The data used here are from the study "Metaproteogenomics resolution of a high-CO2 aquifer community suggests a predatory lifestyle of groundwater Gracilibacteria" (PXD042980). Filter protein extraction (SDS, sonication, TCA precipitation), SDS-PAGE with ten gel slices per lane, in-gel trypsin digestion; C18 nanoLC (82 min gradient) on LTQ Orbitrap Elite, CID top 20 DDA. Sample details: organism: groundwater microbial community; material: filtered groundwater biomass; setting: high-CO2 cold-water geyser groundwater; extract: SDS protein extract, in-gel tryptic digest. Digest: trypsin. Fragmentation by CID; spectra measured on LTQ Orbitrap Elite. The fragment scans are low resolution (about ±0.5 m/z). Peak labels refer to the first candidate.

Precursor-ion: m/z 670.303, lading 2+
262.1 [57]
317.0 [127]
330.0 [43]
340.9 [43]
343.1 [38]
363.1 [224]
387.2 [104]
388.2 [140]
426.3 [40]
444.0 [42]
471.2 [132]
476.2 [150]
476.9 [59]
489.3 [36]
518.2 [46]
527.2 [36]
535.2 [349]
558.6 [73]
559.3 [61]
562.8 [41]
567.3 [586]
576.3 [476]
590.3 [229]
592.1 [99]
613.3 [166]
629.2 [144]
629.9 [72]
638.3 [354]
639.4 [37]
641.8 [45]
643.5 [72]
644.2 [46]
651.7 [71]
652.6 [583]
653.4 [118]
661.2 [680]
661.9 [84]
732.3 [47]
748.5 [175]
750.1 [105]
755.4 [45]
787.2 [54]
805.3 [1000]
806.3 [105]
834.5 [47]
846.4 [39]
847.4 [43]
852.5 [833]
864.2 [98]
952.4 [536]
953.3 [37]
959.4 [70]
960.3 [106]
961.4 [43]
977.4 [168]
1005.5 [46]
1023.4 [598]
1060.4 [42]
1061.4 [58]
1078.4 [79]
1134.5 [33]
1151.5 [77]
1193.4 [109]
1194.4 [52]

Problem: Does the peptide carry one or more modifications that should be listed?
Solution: Yes, the peptide carries oxidation on M5.

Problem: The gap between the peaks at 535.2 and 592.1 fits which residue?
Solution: Gap: 56.9 | Match: glycine (G) | Residue mass: 57.0

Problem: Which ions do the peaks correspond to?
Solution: y2 (262.1); y3 (363.1); y4 (476.2); y5 (590.3); y7 (748.5); y8 (805.3); y9 (952.4); y10 (1023.4); y11 (1151.5); y11++ (576.3); y12++ (641.8); b3 (317.0); b4 (388.2); b5 (535.2); b6 (592.1); b8 (750.1); b9 (864.2); b10 (977.4); b11 (1078.4); b12 (1193.4); y6-NH3 (644.2); y10-H2O (1005.5); y11-NH3 (1134.5); y11-H2O++ (567.3); b5-NH3 (518.2); b8-H2O (732.3); b9-H2O (846.4); b9-NH3 (847.4); b10-H2O (959.4); b10-NH3 (960.3); b11-H2O (1060.4); b11-NH3 (1061.4); y8 13C (806.3); y9 13C (953.3); b10-NH3 13C (961.4); b12 13C (1194.4)

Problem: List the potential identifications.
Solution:
1) GMQAM[Oxidation]GSANLTDK (confidence 0.99)

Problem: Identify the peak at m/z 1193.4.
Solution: That's b12 at m/z 1193.4, in other words the first 12 residues (GMQAMGSANLTD), charge 1+.

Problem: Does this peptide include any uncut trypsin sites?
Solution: Missed cleavages: none.